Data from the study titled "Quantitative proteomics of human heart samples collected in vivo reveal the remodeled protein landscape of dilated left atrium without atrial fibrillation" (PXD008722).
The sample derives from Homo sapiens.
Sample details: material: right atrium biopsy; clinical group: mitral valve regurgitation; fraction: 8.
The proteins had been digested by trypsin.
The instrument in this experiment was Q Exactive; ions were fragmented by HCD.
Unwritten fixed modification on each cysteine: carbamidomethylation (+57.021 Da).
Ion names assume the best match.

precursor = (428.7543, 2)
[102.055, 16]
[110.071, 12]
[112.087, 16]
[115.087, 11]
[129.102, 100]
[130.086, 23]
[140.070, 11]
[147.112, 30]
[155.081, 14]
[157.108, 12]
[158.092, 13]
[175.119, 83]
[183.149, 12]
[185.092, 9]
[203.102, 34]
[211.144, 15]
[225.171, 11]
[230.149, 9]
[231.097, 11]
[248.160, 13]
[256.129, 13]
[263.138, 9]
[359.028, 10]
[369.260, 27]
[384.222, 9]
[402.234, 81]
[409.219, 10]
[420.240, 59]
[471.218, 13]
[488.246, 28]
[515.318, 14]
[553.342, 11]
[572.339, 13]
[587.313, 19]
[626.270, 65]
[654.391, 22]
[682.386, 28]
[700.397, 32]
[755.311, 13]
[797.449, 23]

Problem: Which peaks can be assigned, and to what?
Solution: 102.055 -> immonium E, 112.087 -> immonium R-NH3, 157.108 -> y(1)-H2O, 158.092 -> y(1)-NH3, 175.119 -> y(1), 369.260 -> b(3), 420.240 -> precursor-NH3++, 471.218 -> y(4)-NH3, 488.246 -> y(4), 553.342 -> b(5), 587.313 -> y(5), 654.391 -> a(6), 682.386 -> b(6), 700.397 -> y(6)

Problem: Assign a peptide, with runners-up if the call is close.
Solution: RLVPSER [99%]

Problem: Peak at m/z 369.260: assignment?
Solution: m/z: 369.260 | Ion: b(3) | Description: the first 3 residues (RLV), charge 1+